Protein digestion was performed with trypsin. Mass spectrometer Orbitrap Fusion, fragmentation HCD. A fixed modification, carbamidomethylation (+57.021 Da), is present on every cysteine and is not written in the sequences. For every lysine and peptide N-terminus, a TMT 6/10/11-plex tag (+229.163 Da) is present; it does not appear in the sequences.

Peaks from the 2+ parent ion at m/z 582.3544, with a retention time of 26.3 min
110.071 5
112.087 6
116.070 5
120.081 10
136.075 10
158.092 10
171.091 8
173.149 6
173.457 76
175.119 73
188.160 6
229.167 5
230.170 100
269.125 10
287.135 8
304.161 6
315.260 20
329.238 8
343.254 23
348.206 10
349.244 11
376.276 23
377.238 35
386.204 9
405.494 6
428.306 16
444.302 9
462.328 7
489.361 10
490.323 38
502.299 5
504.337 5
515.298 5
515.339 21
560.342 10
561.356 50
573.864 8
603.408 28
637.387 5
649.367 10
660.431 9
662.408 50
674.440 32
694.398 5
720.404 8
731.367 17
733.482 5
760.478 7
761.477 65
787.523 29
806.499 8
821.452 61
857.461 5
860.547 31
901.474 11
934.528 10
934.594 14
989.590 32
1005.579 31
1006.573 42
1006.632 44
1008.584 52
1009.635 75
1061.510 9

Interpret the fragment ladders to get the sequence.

Precursor: m/z 582.3544; charge: 2+; neutral mass: 1162.694 Da.

y ladder as read from the C-terminus, with water plus a proton (19.018) as the base:
y1 175.119: +156.101 = R
y2 304.161: +129.042 = E
y4 502.299: +198.138 = possibly V + V
y5 649.367: +147.068 = F
y6 720.404: +71.037 = A
y7 821.452: +101.048 = T
MH+ exceeds the last y ion by 342.25, corresponding to L/I with the terminal +229.16

b series, read from the N-terminus, starting from a proton (1.007):
b1 343.254: +342.247 = L/I with the terminal +229.16
b2 444.302: +101.048 = T
b3 515.339: +71.037 = A
b4 662.408: +147.069 = F
b5 761.477: +99.069 = V
b6 860.547: +99.070 = V
b7 989.590: +129.043 = E
(MH+ - H2O) less the final b ion: 156.10 = R

Match: ITAFVVER, calculated mass 1162.691 Da. The mass differences alone cannot distinguish L from I.

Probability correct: 0.99
Fragment assignments: y1 = 175.119 | y2 = 304.161 | y4 = 502.299 | y5 = 649.367 | y6 = 720.404 | y7 = 821.452 | b1 = 343.254 | b2 = 444.302 | b3 = 515.339 | b4 = 662.408 | b5 = 761.477 | b6 = 860.547 | b7 = 989.590 | y1-NH3 = 158.092 | y2-NH3 = 287.135 | y3-NH3 = 386.204 | a1 = 315.260 | a5 = 733.482 | R-NH3 immonium = 112.087 | F immonium = 120.081 | whole tag = 230.170